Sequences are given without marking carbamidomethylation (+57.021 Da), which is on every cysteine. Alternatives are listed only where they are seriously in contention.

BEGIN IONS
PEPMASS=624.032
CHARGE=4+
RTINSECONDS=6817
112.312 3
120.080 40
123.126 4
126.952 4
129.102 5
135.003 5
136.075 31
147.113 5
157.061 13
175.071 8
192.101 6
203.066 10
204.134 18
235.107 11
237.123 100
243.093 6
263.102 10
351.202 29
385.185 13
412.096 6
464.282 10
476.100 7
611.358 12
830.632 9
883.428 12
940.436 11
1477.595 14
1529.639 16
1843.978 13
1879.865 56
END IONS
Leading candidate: TYSDFDFSNHDKDFYFIFGK
Estimated confidence: 90%
PTMs: none
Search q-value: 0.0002
Species: Staphylococcus aureus
Observed mass: 2492.099 Da
Matched peaks: a2 237.123, y15 1879.865, imm F 120.080, imm Y 136.075, y3 351.202, y2 204.134, y5 611.358, y15^2+ 940.436, int(FS) 235.107, int(SD) 203.066, y4 464.282, int(DF) 263.102, int(SD-CO) 175.071, y1-H2O 129.102, y1 147.113

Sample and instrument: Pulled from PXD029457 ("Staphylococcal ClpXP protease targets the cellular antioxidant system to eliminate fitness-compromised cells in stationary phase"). Sample origin: Staphylococcus aureus. Proteins were cut into peptides with trypsin. Mass spectrometer used: Orbitrap Fusion Lumos.